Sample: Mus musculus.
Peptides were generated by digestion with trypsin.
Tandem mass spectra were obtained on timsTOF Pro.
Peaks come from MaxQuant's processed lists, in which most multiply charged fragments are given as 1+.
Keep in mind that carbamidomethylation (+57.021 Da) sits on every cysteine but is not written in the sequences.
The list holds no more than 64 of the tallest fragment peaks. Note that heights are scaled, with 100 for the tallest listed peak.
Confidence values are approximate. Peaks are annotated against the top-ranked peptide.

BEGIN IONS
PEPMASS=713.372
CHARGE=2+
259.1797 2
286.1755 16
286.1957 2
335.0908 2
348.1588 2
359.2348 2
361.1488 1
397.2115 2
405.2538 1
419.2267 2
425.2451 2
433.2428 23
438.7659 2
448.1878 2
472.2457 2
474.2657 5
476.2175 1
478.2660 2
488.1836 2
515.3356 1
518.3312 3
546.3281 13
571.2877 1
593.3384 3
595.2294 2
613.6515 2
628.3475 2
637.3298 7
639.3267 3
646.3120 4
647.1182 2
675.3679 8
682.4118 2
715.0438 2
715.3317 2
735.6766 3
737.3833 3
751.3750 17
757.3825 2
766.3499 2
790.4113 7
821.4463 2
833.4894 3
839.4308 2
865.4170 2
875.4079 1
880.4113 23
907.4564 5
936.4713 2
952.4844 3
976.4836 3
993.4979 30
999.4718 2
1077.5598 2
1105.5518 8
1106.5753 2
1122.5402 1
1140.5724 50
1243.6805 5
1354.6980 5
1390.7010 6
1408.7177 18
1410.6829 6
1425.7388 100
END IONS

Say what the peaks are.
- y3 +AIR, 359.2348
- y4 +D, 474.2657
- y5 +Y, 637.3298
- y6 +N, 751.3750
- y7 +E, 880.4113
- y8 +L, 993.4979
- y9 +F, 1140.5724
- y10 +K[hydroxyisobutyryl], 1354.6980
- b2 +AK[hydroxyisobutyryl], 286.1755
- b3 +F, 433.2428
- b4 +L, 546.3281
- b5 +E, 675.3679
- b7 +NY, 952.4844
- y8-NH3, 976.4836
- a3, 405.2538
- a4, 518.3312
- prec, 1425.7388

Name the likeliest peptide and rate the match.
* AK[hydroxyisobutyryl]FLENYDAIR, 90%

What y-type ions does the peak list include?
y3, y4, y5, y6, y7, y8, y9 and y10.

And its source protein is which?
Ubiquitin carboxyl-terminal hydrolase isozyme L3 (Uchl3, Q9JKB1), residues 135 to 145.

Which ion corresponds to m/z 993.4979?
m/z 993.4979 is assigned as y8, that is, the last 8 residues (LENYDAIR), charge 1+.

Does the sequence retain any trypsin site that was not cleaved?
None present.